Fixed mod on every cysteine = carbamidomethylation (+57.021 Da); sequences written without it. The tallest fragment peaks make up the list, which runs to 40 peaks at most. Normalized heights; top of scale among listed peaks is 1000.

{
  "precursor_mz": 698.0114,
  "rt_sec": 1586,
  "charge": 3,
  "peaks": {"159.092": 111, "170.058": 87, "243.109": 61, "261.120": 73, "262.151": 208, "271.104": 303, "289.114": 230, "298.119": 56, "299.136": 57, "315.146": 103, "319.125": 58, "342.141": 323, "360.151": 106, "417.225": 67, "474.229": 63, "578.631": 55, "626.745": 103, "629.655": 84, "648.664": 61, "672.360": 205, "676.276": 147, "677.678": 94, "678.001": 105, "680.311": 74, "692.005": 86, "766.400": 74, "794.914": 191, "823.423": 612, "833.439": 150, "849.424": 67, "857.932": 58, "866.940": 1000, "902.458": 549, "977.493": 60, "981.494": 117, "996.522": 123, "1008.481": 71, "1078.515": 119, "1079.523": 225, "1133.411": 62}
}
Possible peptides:
#1 (carb)-SGTASGGSTPHLGGPGPGRPSSK: very likely, 90%
PTMs: carbamylation on the N-terminus; Formula: C85H138N30O32; Calculated monoisotopic mass: 2091.0093 Da; Intensity explained: 65%; Source protein: B-cell lymphoma/leukemia 11B (BCL11B, Q9C0K0); Location: 768-790; Neutral mass: 2091.012 Da
Peak labels: 866.940 y19++ | 823.423 y18++ | 902.458 y20++ | 342.141 b4-H2O | 271.104 b3-H2O | 289.114 b3 | 672.360 y14++ | 794.914 y17++ | 996.522 y11 | 981.494 y22++ | 360.151 b4 | 170.058 b2-H2O | 692.005 prec-H2O+++ | 766.400 y16++ | 261.120 a3 | 857.932 y19-H2O++

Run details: Organism: Homo sapiens. Conditions of this sample: strain: U2OS; treatment: untreated; time: 0 h; extract: His10-SUMO-2 conjugate purification (denaturing). Digestion enzyme: trypsin. The peptide ions were fragmented by HCD.